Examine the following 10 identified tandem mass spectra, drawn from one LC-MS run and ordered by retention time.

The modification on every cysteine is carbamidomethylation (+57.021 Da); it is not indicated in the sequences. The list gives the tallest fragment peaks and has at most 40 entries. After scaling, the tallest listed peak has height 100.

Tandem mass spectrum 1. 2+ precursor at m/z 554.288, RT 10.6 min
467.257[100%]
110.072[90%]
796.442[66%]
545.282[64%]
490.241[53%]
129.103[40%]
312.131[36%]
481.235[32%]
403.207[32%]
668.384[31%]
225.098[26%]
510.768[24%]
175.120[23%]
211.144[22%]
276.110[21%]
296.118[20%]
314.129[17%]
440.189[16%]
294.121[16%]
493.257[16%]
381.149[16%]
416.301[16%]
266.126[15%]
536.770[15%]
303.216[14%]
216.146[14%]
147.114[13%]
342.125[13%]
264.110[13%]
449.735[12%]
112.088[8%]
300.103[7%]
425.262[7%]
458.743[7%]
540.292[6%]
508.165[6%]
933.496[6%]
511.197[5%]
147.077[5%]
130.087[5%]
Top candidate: SSHQDHLRK
How sure: near certain
PTMs: none; Monoisotopic mass: 1106.5581 Da; Share of listed intensity explained: 67%; Backbone bonds with an ion: 7 of 8; From protein: Protein PAT1 homolog 1 (PATL1, Q86TB9); Residues: 390-398
Annotated peaks: 110.072 (imm. H); 112.088 (imm. R-NH3); 129.103 (y1-H2O+); 130.087 (y1-NH3+); 147.077 (a2+); 147.114 (y1+); 225.098 (int SH); 266.126 (int HQ); 294.121 (b3-H2O+); 303.216 (y2+); 312.131 (b3+); 416.301 (y3+); 440.189 (b4+); 458.743 (y7-NH3++); 467.257 (y7++); 481.235 (b8++); 510.768 (y8++); 545.282 (parent-H2O++); 668.384 (y5+); 796.442 (y6+); 933.496 (y7+)

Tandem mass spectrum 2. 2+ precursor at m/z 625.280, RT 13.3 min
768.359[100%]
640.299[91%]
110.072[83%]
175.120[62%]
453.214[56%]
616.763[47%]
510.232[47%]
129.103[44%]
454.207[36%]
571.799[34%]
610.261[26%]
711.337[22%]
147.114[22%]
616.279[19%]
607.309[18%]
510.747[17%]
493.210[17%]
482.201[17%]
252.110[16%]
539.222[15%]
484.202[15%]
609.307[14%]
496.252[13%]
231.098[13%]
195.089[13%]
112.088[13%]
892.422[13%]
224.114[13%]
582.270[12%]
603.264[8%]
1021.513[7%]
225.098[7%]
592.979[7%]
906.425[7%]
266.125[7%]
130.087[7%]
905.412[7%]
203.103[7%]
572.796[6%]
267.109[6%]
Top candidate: TENHGAPACHR
How sure: near certain
PTMs: only the fixed ones; Monoisotopic mass: 1248.5418 Da; Share of listed intensity explained: 72%; Backbone bonds with an ion: 6 of 10; From protein: Tyrosyl-DNA phosphodiesterase 1 (TDP1, Q9NUW8); Residues: 127-137
Annotated peaks: 110.072 (imm. H); 112.088 (imm. R-NH3); 175.120 (y1+); 195.089 (int HG); 203.103 (a2+); 224.114 (int NH-CO); 231.098 (b2+); 252.110 (int NH); 266.125 (int HGA); 453.214 (y8++); 454.207 (a4+); 482.201 (b4+); 510.232 (y9++); 539.222 (b5+); 610.261 (b6+); 616.279 (parent-H2O++); 616.763 (parent-NH3++); 640.299 (y5+); 711.337 (y6+); 768.359 (y7+); 905.412 (y8+)

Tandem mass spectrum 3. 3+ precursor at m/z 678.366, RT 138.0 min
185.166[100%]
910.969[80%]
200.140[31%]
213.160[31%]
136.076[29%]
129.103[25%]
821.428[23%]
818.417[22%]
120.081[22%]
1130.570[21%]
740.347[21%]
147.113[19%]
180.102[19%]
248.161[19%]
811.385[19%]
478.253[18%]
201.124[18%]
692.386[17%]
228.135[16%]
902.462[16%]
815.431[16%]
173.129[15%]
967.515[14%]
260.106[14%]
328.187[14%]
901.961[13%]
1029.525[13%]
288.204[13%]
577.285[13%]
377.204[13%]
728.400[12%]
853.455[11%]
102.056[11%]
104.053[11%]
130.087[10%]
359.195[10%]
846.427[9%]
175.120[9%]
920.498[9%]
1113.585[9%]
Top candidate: VIDLTRNEATVETLTETK
How sure: near certain
PTMs: none; Monoisotopic mass: 2032.0688 Da; Share of listed intensity explained: 64%; Backbone bonds with an ion: 10 of 17; From protein: ATP-dependent RNA helicase DDX24 (DDX24, Q9GZR7); Residues: 550-567
Annotated peaks: 102.056 (imm. E); 129.103 (y1-H2O+); 130.087 (y1-NH3+); 147.113 (y1+); 173.129 (int TV-CO); 180.102 (y3-H2O++); 185.166 (a2+); 201.124 (int TV); 213.160 (b2+); 248.161 (y2+); 328.187 (b3+); 359.195 (y3-H2O+); 377.204 (y3+); 478.253 (y4+); 692.386 (y6+); 821.428 (y7+); 853.455 (y15++); 901.961 (y16-H2O++); 902.462 (y16-NH3++); 910.969 (y16++); 920.498 (y8+); 967.515 (y17++); 1113.585 (b10+)
Probable second peptide in the scan: NLTDVSPDLDIR (2+), giving 175.120 (y1+); 228.135 (b2+); 288.204 (y2+); 728.400 (y6+); 815.431 (y7+); 1029.525 (y9+); 1130.570 (y10+)

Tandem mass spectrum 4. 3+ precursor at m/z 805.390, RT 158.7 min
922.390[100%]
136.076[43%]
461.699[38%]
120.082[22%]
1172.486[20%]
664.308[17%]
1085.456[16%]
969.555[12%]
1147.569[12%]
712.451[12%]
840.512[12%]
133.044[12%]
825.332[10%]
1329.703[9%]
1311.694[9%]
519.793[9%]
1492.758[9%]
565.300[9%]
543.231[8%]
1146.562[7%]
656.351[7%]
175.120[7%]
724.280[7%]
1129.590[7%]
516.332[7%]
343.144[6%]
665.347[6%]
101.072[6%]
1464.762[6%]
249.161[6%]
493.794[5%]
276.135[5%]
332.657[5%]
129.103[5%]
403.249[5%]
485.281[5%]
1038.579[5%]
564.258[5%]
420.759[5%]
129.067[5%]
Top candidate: VFRLPVQECLSYPTCTQCR
How sure: near certain
PTMs: only the fixed ones; Monoisotopic mass: 2413.1341 Da; Share of listed intensity explained: 82%; Backbone bonds with an ion: 13 of 18; From protein: Plexin-B2 (PLXNB2, O15031); Residues: 461-479
Annotated peaks: 101.072 (imm. Q); 120.082 (imm. F); 133.044 (imm. C(cam)); 136.076 (imm. Y); 175.120 (y1+); 403.249 (b3+); 420.759 (b7++); 461.699 (y7++); 485.281 (b8++); 516.332 (b4+); 543.231 (y8++); 564.258 (y4+); 565.300 (b9++); 656.351 (b11-H2O++); 665.347 (b11++); 712.451 (b6+); 724.280 (y5+); 825.332 (y6+); 840.512 (b7+); 922.390 (y7+); 969.555 (b8+); 1085.456 (y8+); 1129.590 (b9+); 1172.486 (y9+); 1311.694 (b11-H2O+); 1329.703 (b11+); 1464.762 (a12+); 1492.758 (b12+)

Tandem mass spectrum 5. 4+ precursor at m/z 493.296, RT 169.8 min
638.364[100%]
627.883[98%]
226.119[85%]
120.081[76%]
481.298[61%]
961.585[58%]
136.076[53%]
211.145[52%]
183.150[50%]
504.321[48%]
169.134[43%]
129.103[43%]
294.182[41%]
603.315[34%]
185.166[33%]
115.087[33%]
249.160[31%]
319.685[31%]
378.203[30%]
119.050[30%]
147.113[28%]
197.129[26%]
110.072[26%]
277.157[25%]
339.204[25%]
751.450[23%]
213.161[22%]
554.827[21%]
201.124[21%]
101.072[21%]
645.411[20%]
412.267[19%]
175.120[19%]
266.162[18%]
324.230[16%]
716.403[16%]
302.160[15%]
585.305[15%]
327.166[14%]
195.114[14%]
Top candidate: YLTPQLPPVPIIPEHKK
How sure: near certain
PTMs: none; Monoisotopic mass: 1969.1401 Da; Share of listed intensity explained: 80%; Backbone bonds with an ion: 9 of 16; From protein: Krueppel-like factor 5 (KLF5, Q13887); Residues: 95-111
Annotated peaks: 101.072 (imm. Q); 110.072 (imm. H); 129.103 (y1-H2O+); 136.076 (imm. Y); 147.113 (y1+); 169.134 (int PV-CO); 183.150 (int LP-CO); 195.114 (int PP); 197.129 (int PV); 211.145 (int LP); 226.119 (int PQ); 249.160 (a2+); 266.162 (int HK); 277.157 (b2+); 294.182 (int PPV); 319.685 (y5++); 324.230 (int PII); 327.166 (int TPQ); 339.204 (int PQL); 378.203 (b3+); 412.267 (y3+); 481.298 (y8++); 504.321 (int PPVPI); 585.305 (b5-H2O+); 603.315 (b5+); 627.883 (y11++); 638.364 (y5+); 716.403 (b6+); 751.450 (y6+); 961.585 (y8+)

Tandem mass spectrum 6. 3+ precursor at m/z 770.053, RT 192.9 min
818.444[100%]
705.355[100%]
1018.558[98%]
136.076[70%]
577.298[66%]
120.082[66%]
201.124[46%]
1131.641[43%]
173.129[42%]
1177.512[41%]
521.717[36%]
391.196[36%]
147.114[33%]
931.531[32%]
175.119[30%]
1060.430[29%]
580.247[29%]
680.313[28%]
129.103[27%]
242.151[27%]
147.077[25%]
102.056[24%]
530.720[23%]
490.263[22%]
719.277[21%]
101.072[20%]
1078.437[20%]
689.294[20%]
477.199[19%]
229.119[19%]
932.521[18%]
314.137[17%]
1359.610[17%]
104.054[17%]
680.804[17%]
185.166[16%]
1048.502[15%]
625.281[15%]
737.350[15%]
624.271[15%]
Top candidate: SRDSENQSSSVLSLLQSVSER
How sure: near certain
PTMs: none; Monoisotopic mass: 2307.1302 Da; Share of listed intensity explained: 68%; Backbone bonds with an ion: 11 of 20; From protein: Very large A-kinase anchor protein (CRYBG3, Q68DQ2); Residues: 2113-2133
Annotated peaks: 101.072 (imm. Q); 102.056 (imm. E); 173.129 (int LS-CO); 175.119 (y1+); 201.124 (int LS); 242.151 (int LQ); 391.196 (y3+); 490.263 (y4+); 530.720 (b10-H2O++); 577.298 (y5+); 580.247 (b11-H2O++); 680.313 (b13-H2O++); 680.804 (b13-NH3++); 689.294 (b6+); 705.355 (y6+); 737.350 (b14-NH3++); 818.444 (y7+); 931.531 (y8+); 1018.558 (y9+); 1060.430 (b10-H2O+); 1078.437 (b10+); 1131.641 (y10+); 1177.512 (b11+); 1359.610 (b13-H2O+)

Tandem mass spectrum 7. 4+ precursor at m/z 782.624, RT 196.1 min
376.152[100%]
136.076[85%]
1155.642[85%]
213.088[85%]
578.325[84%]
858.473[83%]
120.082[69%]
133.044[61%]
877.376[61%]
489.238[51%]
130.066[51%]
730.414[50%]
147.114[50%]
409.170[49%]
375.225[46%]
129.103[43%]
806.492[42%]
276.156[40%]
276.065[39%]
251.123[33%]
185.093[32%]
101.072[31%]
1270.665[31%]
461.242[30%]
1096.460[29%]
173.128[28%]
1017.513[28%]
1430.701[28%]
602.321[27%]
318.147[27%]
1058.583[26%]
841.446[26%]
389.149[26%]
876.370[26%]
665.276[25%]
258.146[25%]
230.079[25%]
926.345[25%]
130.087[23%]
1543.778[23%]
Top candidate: FMNSGQTCVAPDYILCDPSIQNQIVEK
How sure: near certain
PTMs: only the fixed ones; Monoisotopic mass: 3126.4460 Da; Share of listed intensity explained: 82%; Backbone bonds with an ion: 13 of 26; From protein: Aldehyde dehydrogenase, dimeric NADP-preferring (ALDH3A1, P30838); Residues: 237-263
Annotated peaks: 101.072 (imm. Q); 120.082 (imm. F); 129.103 (y1-H2O+); 130.066 (y2-NH3++); 130.087 (y1-NH3+); 133.044 (imm. C(cam)); 136.076 (imm. Y); 147.114 (y1+); 185.093 (int PS); 213.088 (int PD); 251.123 (a2+); 258.146 (y2-H2O+); 276.065 (int CD); 276.156 (y2+); 375.225 (y3+); 376.152 (int PDY); 389.149 (int LCD); 489.238 (int PDYI); 578.325 (y10++); 602.321 (int PDYIL); 665.276 (b6+); 730.414 (y6+); 841.446 (y7-NH3+); 858.473 (y7+); 926.345 (b8+); 1058.583 (y9+); 1096.460 (b10+); 1155.642 (y10+); 1270.665 (y11+); 1430.701 (y12+); 1543.778 (y13+)

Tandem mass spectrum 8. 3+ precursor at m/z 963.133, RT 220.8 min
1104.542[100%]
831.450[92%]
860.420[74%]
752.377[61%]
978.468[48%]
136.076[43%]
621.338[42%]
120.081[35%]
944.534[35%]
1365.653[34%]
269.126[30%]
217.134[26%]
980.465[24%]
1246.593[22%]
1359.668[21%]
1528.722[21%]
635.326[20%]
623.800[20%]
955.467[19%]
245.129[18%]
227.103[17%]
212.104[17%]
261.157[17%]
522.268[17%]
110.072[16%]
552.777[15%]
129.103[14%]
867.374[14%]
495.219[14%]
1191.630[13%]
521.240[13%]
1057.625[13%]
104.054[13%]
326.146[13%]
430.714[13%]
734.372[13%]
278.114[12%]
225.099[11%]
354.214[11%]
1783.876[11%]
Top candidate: HSTPVVMPEPNGLYGGFPFPLEMENK
How sure: near certain
PTMs: none; Monoisotopic mass: 2886.3721 Da; Share of listed intensity explained: 78%; Backbone bonds with an ion: 14 of 25; From protein: Protocadherin Fat 2 (FAT2, Q9NYQ8); Residues: 4210-4235
Annotated peaks: 104.054 (imm. M); 110.072 (imm. H); 120.081 (imm. F); 129.103 (y1-H2O+); 136.076 (imm. Y); 212.104 (b4++); 217.134 (int FP-CO); 225.099 (b2+); 227.103 (int PE); 245.129 (int FP); 261.157 (y2+); 269.126 (int PNG); 278.114 (int YGG); 326.146 (b3+); 430.714 (y7++); 495.219 (int PEPNG); 521.240 (y4+); 522.268 (b5+); 552.777 (y9++); 621.338 (b6+); 623.800 (b12++); 734.372 (b7-H2O+); 752.377 (b7+); 860.420 (y7+); 955.467 (y17++); 978.468 (b9+); 1104.542 (y9+); 1246.593 (b12+); 1359.668 (b13+); 1365.653 (y12+); 1528.722 (y13+)

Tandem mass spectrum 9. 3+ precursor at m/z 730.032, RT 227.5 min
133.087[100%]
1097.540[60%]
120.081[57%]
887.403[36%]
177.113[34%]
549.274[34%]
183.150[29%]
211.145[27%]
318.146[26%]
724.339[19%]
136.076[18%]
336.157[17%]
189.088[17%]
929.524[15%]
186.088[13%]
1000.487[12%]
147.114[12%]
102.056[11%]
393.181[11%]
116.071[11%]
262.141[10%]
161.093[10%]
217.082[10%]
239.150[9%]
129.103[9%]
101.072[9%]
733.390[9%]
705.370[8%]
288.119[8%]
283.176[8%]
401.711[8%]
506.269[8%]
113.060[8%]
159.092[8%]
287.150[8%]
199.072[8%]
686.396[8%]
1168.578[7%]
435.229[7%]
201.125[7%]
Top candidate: STFVGQISEAAPLYSMIMDK
How sure: near certain
PTMs: none; Monoisotopic mass: 2187.0592 Da; Share of listed intensity explained: 70%; Backbone bonds with an ion: 13 of 19; From protein: Protocadherin Fat 2 (FAT2, Q9NYQ8); Residues: 1761-1780
Annotated peaks: 101.072 (imm. Q); 102.056 (imm. E); 120.081 (imm. F); 129.103 (y1-H2O+); 136.076 (imm. Y); 147.114 (y1+); 161.093 (a2+); 183.150 (int PL-CO); 186.088 (int GQ); 189.088 (b2+); 199.072 (int SE-H2O); 201.125 (int IS); 211.145 (int PL); 217.082 (int SE); 262.141 (y2+); 288.119 (int SEA); 318.146 (b3-H2O+); 336.157 (b3+); 393.181 (y3+); 435.229 (b4+); 506.269 (y4+); 549.274 (y9++); 705.370 (int PLYSMI); 724.339 (y6+); 733.390 (b7+); 887.403 (y7+); 1000.487 (y8+); 1097.540 (y9+); 1168.578 (y10+)

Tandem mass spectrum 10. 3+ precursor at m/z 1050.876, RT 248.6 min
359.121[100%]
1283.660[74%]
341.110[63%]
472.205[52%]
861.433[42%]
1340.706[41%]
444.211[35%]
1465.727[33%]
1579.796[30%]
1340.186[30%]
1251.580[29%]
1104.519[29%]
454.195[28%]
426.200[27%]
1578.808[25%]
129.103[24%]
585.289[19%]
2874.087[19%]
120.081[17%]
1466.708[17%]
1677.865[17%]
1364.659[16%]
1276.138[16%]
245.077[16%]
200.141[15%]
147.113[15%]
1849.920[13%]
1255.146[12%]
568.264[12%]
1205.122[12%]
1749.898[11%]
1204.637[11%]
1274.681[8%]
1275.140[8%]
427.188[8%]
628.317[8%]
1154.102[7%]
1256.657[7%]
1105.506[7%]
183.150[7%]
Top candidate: EDNLLGTTCLIATAVITLFNEPSAEDSKK
How sure: near certain
PTMs: only the fixed ones; Monoisotopic mass: 3149.5802 Da; Share of listed intensity explained: 74%; Backbone bonds with an ion: 15 of 28; From protein: Exosome complex component 10 (EXOSC10, Q01780); Residues: 643-671
Annotated peaks: 120.081 (imm. F); 129.103 (y1-H2O+); 147.113 (y1+); 245.077 (b2+); 341.110 (b3-H2O+); 359.121 (b3+); 444.211 (a4+); 454.195 (b4-H2O+); 472.205 (b4+); 568.264 (b5-NH3+); 585.289 (b5+); 861.433 (y8+); 1104.519 (y10+); 1154.102 (y21++); 1204.637 (y22++); 1251.580 (y11+); 1255.146 (y23++); 1275.140 (y24-NH3++); 1283.660 (y24++); 1340.186 (y25++); 1364.659 (y12+); 1465.727 (y13+); 1578.808 (y14+); 1677.865 (y15+)

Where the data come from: In terms of species, the sample is from Homo sapiens. Conditions of this sample: material: cell line; clinical group: cervical cancer; strain: ME180C13. Protease: trypsin. Peptide fragmentation: HCD.